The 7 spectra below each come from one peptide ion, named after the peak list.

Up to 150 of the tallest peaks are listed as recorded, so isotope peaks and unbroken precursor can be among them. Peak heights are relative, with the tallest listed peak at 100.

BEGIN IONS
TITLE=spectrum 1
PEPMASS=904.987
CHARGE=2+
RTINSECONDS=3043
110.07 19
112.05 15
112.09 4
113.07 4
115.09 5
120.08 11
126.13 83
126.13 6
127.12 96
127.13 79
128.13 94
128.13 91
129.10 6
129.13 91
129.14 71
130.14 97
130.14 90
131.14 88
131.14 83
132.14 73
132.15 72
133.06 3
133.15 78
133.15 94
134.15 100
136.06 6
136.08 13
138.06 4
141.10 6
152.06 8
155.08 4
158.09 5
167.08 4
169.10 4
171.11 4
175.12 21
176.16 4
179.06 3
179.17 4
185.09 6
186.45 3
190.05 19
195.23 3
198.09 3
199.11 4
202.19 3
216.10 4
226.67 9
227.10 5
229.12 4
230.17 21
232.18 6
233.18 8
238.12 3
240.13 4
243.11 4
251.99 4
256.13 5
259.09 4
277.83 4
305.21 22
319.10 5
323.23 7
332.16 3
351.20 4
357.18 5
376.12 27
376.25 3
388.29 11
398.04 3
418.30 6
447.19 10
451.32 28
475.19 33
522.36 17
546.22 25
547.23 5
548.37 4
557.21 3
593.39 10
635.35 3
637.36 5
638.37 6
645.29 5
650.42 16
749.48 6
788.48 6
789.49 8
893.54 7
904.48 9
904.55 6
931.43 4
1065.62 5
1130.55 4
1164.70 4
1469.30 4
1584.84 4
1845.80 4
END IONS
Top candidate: [Acetyl]-M[Oxidation]EGVAVVTAGSVGAAK[TMTpro]
Confidence: 99%
Annotation: {"451.32": "y1", "522.36": "y2", "593.39": "y3", "650.42": "y4", "749.48": "y5", "893.54": "y7", "1065.62": "y9", "1164.70": "y10", "190.05": "b1", "319.10": "b2", "376.12": "b3", "475.19": "b4", "546.22": "b5", "645.29": "b6", "447.19": "a4", "198.09": "int AGS-H2O", "216.10": "int AGS", "357.18": "int EGVA", "305.21": "intact tag", "126.13": "tag reporter", "126.13": "tag reporter", "127.12": "tag reporter", "127.13": "tag reporter", "128.13": "tag reporter", "128.13": "tag reporter", "129.13": "tag reporter", "129.14": "tag reporter", "130.14": "tag reporter", "130.14": "tag reporter", "131.14": "tag reporter", "131.14": "tag reporter", "132.14": "tag reporter", "132.15": "tag reporter", "133.15": "tag reporter", "133.15": "tag reporter", "134.15": "tag reporter", "547.23": "b5 13C"}

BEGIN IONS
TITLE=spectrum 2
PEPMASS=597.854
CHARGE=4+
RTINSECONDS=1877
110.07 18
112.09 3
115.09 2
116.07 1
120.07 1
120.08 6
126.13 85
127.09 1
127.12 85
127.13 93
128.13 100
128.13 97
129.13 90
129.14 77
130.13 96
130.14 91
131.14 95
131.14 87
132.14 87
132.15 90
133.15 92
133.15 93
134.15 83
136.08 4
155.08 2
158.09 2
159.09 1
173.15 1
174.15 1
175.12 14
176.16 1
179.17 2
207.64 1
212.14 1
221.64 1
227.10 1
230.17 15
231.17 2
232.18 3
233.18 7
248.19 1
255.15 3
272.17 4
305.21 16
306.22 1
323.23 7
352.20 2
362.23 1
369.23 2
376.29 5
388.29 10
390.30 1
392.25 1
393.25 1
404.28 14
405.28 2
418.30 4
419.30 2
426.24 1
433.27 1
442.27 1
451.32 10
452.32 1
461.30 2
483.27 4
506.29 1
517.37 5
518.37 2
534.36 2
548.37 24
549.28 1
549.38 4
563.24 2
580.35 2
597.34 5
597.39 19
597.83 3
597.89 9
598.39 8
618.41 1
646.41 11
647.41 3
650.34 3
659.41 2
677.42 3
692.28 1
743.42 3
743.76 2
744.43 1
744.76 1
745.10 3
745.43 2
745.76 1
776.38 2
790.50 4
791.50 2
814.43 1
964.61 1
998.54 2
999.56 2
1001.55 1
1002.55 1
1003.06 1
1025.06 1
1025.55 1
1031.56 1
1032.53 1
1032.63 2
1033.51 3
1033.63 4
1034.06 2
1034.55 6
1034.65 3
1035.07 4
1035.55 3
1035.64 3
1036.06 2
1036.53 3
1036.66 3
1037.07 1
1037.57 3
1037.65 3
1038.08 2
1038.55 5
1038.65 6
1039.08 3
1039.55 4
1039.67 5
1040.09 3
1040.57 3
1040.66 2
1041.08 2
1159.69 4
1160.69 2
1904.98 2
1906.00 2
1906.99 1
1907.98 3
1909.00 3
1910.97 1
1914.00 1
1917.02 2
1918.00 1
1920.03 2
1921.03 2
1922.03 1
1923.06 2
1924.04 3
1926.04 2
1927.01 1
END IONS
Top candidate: [TMTpro]-GSGSGFK[TMTpro]PFK[TMTpro]GGPPR
Confidence: 90%
Annotation: {"175.12": "y1", "272.17": "y2", "369.23": "y3", "426.24": "y4", "483.27": "y5", "1159.69": "y8", "580.35": "y8^2+", "362.23": "b1", "506.29": "b3", "650.34": "b5", "158.09": "y1-NH3", "255.15": "y2-NH3", "352.20": "y3-NH3", "112.09": "imm R-NH3", "120.08": "imm F", "305.21": "intact tag", "126.13": "tag reporter", "127.12": "tag reporter", "127.13": "tag reporter", "128.13": "tag reporter", "128.13": "tag reporter", "129.13": "tag reporter", "129.14": "tag reporter", "130.13": "tag reporter", "130.14": "tag reporter", "131.14": "tag reporter", "131.14": "tag reporter", "132.14": "tag reporter", "132.15": "tag reporter", "133.15": "tag reporter", "133.15": "tag reporter", "134.15": "tag reporter", "306.22": "intact tag 13C", "1160.69": "y8 13C"}

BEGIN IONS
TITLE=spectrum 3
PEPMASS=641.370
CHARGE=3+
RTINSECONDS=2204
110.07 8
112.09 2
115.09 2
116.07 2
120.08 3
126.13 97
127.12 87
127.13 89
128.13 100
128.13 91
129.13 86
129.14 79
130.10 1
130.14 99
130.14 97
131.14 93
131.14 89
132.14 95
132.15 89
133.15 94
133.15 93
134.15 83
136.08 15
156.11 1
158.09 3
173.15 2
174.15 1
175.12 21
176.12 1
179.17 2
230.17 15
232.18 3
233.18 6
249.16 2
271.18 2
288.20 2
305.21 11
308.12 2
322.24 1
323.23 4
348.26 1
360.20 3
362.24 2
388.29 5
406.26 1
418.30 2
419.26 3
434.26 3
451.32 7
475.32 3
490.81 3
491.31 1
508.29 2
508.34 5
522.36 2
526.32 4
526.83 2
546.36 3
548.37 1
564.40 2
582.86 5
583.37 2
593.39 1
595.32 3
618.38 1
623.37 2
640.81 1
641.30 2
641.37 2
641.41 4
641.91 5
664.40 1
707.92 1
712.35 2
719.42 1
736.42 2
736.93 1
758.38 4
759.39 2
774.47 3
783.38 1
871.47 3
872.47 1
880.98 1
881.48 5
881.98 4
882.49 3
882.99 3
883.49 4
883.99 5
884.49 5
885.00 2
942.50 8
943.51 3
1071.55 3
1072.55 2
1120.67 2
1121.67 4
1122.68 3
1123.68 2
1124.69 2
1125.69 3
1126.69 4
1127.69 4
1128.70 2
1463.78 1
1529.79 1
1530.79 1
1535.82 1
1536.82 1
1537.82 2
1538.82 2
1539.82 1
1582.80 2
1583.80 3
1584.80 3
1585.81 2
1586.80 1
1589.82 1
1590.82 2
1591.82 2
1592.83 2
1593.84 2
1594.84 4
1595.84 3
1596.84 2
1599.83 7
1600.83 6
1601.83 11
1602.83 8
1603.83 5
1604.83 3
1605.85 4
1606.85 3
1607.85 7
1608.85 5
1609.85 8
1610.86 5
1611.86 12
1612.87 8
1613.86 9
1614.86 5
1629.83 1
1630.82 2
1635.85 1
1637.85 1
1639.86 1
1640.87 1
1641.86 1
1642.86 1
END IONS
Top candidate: [TMTpro]-NK[TMTpro]EAIYSGYIR
Confidence: 99%
Annotation: {"175.12": "y1", "288.20": "y2", "508.29": "y4", "595.32": "y5", "758.38": "y6", "871.47": "y7", "942.50": "y8", "1071.55": "y9", "419.26": "b1", "490.81": "b3^2+", "526.32": "b4^2+", "582.86": "b5^2+", "664.40": "b6^2+", "707.92": "b7^2+", "736.42": "b8^2+", "158.09": "y1-NH3", "271.18": "y2-NH3", "641.37": "parent^3+", "308.12": "int YSG", "112.09": "imm R-NH3", "136.08": "imm Y", "305.21": "intact tag", "126.13": "tag reporter", "127.12": "tag reporter", "127.13": "tag reporter", "128.13": "tag reporter", "128.13": "tag reporter", "129.13": "tag reporter", "129.14": "tag reporter", "130.14": "tag reporter", "130.14": "tag reporter", "131.14": "tag reporter", "131.14": "tag reporter", "132.14": "tag reporter", "132.15": "tag reporter", "133.15": "tag reporter", "133.15": "tag reporter", "134.15": "tag reporter", "176.12": "y1 13C", "491.31": "b3^2+ 13C", "526.83": "b4^2+ 13C", "583.37": "b5^2+ 13C", "736.93": "b8^2+ 13C", "759.39": "y6 13C", "872.47": "y7 13C", "943.51": "y8 13C", "1072.55": "y9 13C"}

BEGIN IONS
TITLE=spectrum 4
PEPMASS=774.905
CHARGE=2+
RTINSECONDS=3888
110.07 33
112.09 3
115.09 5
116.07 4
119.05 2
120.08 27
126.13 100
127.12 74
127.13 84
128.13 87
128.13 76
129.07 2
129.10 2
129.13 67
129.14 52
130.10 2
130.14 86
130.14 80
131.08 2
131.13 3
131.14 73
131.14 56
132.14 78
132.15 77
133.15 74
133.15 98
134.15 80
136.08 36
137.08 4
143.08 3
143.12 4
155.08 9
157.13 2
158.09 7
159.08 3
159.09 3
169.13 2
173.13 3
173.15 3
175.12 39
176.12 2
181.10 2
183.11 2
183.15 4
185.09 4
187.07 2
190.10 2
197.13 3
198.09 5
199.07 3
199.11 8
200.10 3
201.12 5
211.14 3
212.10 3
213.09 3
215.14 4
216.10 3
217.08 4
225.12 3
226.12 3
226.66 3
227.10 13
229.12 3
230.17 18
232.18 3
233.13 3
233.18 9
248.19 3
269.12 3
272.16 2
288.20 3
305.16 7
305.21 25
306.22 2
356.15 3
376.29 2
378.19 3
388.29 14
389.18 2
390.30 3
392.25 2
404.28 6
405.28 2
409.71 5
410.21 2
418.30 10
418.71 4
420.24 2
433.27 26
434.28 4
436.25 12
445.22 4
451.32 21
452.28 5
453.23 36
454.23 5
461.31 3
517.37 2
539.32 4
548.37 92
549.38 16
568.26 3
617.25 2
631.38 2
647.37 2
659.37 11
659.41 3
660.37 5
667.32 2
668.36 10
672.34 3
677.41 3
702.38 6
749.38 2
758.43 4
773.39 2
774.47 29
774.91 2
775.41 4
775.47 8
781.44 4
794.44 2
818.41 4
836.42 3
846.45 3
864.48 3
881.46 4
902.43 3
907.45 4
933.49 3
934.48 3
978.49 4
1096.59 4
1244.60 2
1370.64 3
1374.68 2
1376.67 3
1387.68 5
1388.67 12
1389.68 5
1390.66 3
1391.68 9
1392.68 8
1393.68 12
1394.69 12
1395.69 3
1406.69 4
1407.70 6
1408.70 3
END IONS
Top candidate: [TMTpro]-FSELTVDMFR
Confidence: 99%
Annotation: {"175.12": "y1", "453.23": "y3", "568.26": "y4", "667.32": "y5", "881.46": "y7", "452.28": "b1", "539.32": "b2", "668.36": "b3", "781.44": "b4", "1096.59": "b7", "158.09": "y1-NH3", "305.16": "y2-NH3", "864.48": "b5-H2O", "774.91": "parent^2+", "112.09": "imm R-NH3", "120.08": "imm F", "305.21": "intact tag", "126.13": "tag reporter", "127.12": "tag reporter", "127.13": "tag reporter", "128.13": "tag reporter", "128.13": "tag reporter", "129.13": "tag reporter", "129.14": "tag reporter", "130.14": "tag reporter", "130.14": "tag reporter", "131.13": "tag reporter", "131.14": "tag reporter", "131.14": "tag reporter", "132.14": "tag reporter", "132.15": "tag reporter", "133.15": "tag reporter", "133.15": "tag reporter", "134.15": "tag reporter", "176.12": "y1 13C", "306.22": "intact tag 13C", "454.23": "y3 13C", "775.41": "parent^2+ 13C"}

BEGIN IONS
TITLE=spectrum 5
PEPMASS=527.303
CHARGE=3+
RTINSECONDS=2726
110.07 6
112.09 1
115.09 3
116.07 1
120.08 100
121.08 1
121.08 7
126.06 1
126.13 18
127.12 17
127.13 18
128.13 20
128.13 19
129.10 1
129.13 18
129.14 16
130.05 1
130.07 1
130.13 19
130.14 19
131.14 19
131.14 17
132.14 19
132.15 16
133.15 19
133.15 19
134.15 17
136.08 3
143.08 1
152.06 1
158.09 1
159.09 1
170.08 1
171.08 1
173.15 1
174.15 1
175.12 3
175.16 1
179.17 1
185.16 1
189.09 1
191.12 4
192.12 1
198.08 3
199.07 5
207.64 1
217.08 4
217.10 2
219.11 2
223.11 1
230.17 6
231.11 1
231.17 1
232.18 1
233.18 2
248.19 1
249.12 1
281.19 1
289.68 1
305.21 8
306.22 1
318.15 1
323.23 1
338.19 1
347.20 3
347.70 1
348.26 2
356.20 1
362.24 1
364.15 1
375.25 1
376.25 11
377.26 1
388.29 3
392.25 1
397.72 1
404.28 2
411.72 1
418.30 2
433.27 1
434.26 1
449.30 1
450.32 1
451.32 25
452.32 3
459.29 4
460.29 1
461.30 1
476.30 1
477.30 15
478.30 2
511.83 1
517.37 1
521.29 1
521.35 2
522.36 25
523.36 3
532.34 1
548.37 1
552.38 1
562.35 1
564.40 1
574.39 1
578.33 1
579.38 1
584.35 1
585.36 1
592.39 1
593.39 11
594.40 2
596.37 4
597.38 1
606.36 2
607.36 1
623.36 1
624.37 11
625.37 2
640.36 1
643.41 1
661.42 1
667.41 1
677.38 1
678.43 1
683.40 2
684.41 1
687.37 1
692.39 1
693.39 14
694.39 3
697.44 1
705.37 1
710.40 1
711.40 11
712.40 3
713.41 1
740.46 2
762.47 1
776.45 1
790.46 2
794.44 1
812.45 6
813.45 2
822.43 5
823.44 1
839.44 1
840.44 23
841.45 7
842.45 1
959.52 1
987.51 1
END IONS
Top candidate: [TMTpro]-ATFSEFAAK[TMTpro]
Confidence: 99%
Annotation: {"451.32": "y1", "522.36": "y2", "593.39": "y3", "740.46": "y4", "376.25": "b1", "477.30": "b2", "624.37": "b3", "711.40": "b4", "840.44": "b5", "987.51": "b6", "459.29": "b2-H2O", "606.36": "b3-H2O", "693.39": "b4-H2O", "822.43": "b5-H2O", "348.26": "a1", "449.30": "a2", "596.37": "a3", "683.40": "a4", "812.45": "a5", "959.52": "a6", "115.09": "int AA-CO", "143.08": "int AA", "189.09": "int SE-CO", "191.12": "int FA-CO", "199.07": "int SE-H2O", "217.08": "int SE", "219.11": "int FA", "231.11": "int TF-H2O", "249.12": "int TF", "364.15": "int FSE", "120.08": "imm F", "305.21": "intact tag", "126.13": "tag reporter", "127.12": "tag reporter", "127.13": "tag reporter", "128.13": "tag reporter", "128.13": "tag reporter", "129.13": "tag reporter", "129.14": "tag reporter", "130.13": "tag reporter", "130.14": "tag reporter", "131.14": "tag reporter", "131.14": "tag reporter", "132.14": "tag reporter", "132.15": "tag reporter", "133.15": "tag reporter", "133.15": "tag reporter", "134.15": "tag reporter", "121.08": "imm F 13C", "192.12": "int FA-CO 13C", "306.22": "intact tag 13C", "377.26": "b1 13C", "452.32": "y1 13C", "460.29": "b2-H2O 13C", "478.30": "b2 13C", "523.36": "y2 13C", "594.40": "y3 13C", "597.38": "a3 13C", "607.36": "b3-H2O 13C", "625.37": "b3 13C", "684.41": "a4 13C", "694.39": "b4-H2O 13C", "712.40": "b4 13C", "713.41": "b4 13C2", "813.45": "a5 13C", "823.44": "b5-H2O 13C", "841.45": "b5 13C", "842.45": "b5 13C2"}

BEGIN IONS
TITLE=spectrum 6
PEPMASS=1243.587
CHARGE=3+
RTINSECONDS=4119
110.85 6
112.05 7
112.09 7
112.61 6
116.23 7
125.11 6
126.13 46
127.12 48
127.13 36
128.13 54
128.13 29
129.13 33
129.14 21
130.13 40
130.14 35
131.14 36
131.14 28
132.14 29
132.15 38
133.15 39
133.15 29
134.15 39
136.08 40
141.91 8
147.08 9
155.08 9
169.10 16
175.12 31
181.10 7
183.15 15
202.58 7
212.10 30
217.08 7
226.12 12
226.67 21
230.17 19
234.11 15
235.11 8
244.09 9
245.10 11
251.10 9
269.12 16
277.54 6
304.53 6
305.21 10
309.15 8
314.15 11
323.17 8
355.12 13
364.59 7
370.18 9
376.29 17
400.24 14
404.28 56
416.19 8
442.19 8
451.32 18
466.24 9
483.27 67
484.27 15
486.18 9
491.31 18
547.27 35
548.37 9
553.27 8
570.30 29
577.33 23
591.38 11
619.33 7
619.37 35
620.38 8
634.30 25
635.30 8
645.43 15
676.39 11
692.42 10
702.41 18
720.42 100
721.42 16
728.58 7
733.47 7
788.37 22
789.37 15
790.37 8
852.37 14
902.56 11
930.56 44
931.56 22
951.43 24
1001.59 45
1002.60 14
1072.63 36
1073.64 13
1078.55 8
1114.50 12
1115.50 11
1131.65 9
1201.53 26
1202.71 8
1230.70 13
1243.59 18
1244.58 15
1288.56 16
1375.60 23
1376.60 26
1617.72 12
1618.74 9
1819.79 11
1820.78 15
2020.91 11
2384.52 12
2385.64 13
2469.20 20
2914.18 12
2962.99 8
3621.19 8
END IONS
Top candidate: [TMTpro]-VSQTPIAAGTGPNFSLSDLESSSYYSMSPGAM[Oxidation]R
Confidence: 90%
Annotation: {"175.12": "y1", "547.27": "y5", "634.30": "y6", "852.37": "y8", "404.28": "b1", "491.31": "b2", "619.37": "b3", "720.42": "b4", "930.56": "b6", "1001.59": "b7", "1072.63": "b8", "1230.70": "b10", "483.27": "y5-CH4SO", "570.30": "y6-CH4SO", "788.37": "y8-CH4SO", "951.43": "y9-CH4SO", "1114.50": "y10-CH4SO", "1201.53": "y11-CH4SO", "1288.56": "y12-CH4SO", "1375.60": "y13-CH4SO", "1617.72": "y15-CH4SO", "702.41": "b4-H2O", "376.29": "a1", "591.38": "a3", "692.42": "a4", "902.56": "a6", "1202.71": "a10", "1243.59": "parent^3+", "226.12": "int PGA", "269.12": "int GPN", "416.19": "int GPNF", "112.09": "imm R-NH3", "136.08": "imm Y", "305.21": "intact tag", "126.13": "tag reporter", "127.12": "tag reporter", "127.13": "tag reporter", "128.13": "tag reporter", "128.13": "tag reporter", "129.13": "tag reporter", "129.14": "tag reporter", "130.13": "tag reporter", "130.14": "tag reporter", "131.14": "tag reporter", "131.14": "tag reporter", "132.14": "tag reporter", "132.15": "tag reporter", "133.15": "tag reporter", "133.15": "tag reporter", "134.15": "tag reporter", "484.27": "y5-CH4SO 13C", "620.38": "b3 13C", "635.30": "y6 13C", "721.42": "b4 13C", "789.37": "y8-CH4SO 13C", "790.37": "y8-CH4SO 13C2", "931.56": "b6 13C", "1002.60": "b7 13C", "1073.64": "b8 13C", "1115.50": "y10-CH4SO 13C", "1376.60": "y13-CH4SO 13C"}

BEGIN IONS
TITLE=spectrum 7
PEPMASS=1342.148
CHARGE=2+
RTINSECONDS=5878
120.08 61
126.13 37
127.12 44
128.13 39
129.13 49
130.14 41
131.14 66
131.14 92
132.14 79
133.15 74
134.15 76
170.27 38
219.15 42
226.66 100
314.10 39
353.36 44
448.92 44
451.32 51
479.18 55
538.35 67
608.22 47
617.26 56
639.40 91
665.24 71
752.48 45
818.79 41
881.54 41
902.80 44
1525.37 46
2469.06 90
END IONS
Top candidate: [Acetyl]-SSDFEGYEQDFAVLTAEITSK[TMTpro]
Confidence: 90%
Annotation: {"451.32": "y1", "538.35": "y2", "639.40": "y3", "752.48": "y4", "881.54": "y5", "479.18": "b4", "608.22": "b5", "665.24": "b6", "314.10": "b3-H2O", "120.08": "imm F", "126.13": "tag reporter", "127.12": "tag reporter", "128.13": "tag reporter", "129.13": "tag reporter", "130.14": "tag reporter", "131.14": "tag reporter", "131.14": "tag reporter", "132.14": "tag reporter", "133.15": "tag reporter", "134.15": "tag reporter"}

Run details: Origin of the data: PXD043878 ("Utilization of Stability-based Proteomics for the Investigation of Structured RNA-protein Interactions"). The sample was taken from Homo sapiens. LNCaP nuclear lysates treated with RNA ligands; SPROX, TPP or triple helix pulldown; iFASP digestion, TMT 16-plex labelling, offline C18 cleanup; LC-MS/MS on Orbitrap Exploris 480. Conditions of this sample: strain: LNCaP; material: nuclear lysate. The protease here was trypsin. Data were collected with HCD fragmentation on Orbitrap Exploris 480.